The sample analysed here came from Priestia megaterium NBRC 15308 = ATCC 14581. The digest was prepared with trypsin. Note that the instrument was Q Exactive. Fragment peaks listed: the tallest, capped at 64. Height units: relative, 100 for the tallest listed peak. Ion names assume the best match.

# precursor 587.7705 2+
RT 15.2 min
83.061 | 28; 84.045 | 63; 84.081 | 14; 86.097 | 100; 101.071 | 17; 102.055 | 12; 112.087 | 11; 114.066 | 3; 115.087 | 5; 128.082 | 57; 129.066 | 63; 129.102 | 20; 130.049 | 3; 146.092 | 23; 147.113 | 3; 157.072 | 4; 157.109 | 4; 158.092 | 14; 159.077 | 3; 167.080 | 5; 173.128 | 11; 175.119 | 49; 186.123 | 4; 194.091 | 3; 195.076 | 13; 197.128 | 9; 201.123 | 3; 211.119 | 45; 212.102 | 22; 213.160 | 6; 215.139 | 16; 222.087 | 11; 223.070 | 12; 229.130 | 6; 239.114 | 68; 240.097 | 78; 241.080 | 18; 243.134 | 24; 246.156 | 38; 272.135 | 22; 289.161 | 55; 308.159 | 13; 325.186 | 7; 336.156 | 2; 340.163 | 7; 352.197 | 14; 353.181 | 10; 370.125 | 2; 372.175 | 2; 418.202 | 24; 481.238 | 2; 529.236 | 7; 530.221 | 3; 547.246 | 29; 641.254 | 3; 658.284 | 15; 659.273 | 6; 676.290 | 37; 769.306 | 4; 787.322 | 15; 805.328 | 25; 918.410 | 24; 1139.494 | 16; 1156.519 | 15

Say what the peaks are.
86.097 [imm. L/I], 240.097 [b2-NH3], 239.114 [b2-H2O], 84.045 [imm. E-H2O], 289.161 [y2], 175.119 [y1], 676.290 [y5], 547.246 [y4], 805.328 [y6], 418.202 [y3], 243.134 [internal LE], 918.410 [y7], 272.135 [y2-NH3], 101.071 [a1], 215.139 [internal LE-CO], 787.322 [y6-H2O], 658.284 [y5-H2O], 158.092 [y1-NH3], 352.197 [b3-H2O], 102.055 [imm. E], 112.087 [imm. R-NH3], 353.181 [b3-NH3], 529.236 [y4-H2O], 229.130 [a2], 157.109 [y1-H2O], 530.221 [y4-NH3], 372.175 [internal LEE], 481.238 [b4-H2O]

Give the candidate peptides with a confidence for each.
QQLEEEENR
Posterior probability: 99%